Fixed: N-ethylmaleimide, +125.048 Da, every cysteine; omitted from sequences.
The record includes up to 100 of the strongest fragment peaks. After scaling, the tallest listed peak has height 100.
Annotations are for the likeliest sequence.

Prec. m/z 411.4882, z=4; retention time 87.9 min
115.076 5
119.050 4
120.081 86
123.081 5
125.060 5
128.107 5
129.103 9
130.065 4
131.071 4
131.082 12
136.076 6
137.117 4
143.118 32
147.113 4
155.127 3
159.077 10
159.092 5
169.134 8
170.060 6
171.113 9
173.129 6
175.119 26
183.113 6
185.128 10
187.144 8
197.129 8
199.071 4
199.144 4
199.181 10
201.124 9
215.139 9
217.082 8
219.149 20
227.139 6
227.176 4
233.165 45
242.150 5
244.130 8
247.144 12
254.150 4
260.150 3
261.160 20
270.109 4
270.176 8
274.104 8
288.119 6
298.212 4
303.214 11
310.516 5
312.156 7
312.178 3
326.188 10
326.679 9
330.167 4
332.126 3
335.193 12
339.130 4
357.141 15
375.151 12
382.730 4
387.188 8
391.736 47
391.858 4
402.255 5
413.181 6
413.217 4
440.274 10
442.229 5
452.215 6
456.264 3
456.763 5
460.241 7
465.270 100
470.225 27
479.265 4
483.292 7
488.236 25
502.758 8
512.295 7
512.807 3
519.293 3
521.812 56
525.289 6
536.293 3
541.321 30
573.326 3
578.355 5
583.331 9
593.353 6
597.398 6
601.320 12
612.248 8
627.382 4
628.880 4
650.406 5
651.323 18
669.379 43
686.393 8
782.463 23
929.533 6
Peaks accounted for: 120.081 is imm. F, 131.082 is internal SA-CO, 159.077 is internal SA, 173.129 is a2, 175.119 is y1, 183.113 is b2-H2O, 187.144 is internal TL-CO, 197.129 is internal TL-H2O, 199.071 is internal DT-H2O, 199.181 is internal LL-CO, 201.124 is b2, 215.139 is internal TL, 217.082 is internal DT, 227.176 is internal LL, 233.165 is internal LF-CO, 242.150 is internal LQ, 254.150 is b3-H2O, 261.160 is internal LF, 270.109 is internal ADT-H2O, 274.104 is internal SAD, 288.119 is internal ADT, 303.214 is y2, 310.516 is y7³⁺, 312.156 is internal DTL-H2O, 326.188 is y5-H2O²⁺, 326.679 is y5-NH3²⁺, 330.167 is internal DTL, 335.193 is y5²⁺, 375.151 is internal SADT, 382.730 is y6-H2O²⁺, 387.188 is b4, 391.736 is y6²⁺, 440.274 is y3, 456.264 is y7-H2O²⁺, 460.241 is a5, 465.270 is y7²⁺, 470.225 is b5-H2O, 488.236 is b5, 512.807 is y8-H2O²⁺, 521.812 is y8²⁺, 541.321 is y4, 573.326 is a6, 578.355 is y9²⁺, 601.320 is b6, 628.880 is y10²⁺, 669.379 is y5, 686.393 is y11²⁺, 782.463 is y6, 929.533 is y7
Best match: ISADTLLFLQTHKR
Probability correct: 99%
Alternative assignments: none
Molecular formula: C74H123N21O21; Precursor error: +2.1 ppm; Share of listed intensity explained: 70%; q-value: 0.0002; Protein: Ceramide transfer protein (cert, Q9Y128); Location: 458-471; Species: Drosophila melanogaster

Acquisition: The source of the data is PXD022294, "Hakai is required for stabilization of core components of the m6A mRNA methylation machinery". The specimen is from Drosophila melanogaster. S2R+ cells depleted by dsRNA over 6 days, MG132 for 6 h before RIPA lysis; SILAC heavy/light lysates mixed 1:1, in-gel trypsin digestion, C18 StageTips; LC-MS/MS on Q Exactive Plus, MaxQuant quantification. The peptides come from proteins digested with trypsin. Fragmentation: HCD; instrument: Q Exactive Plus.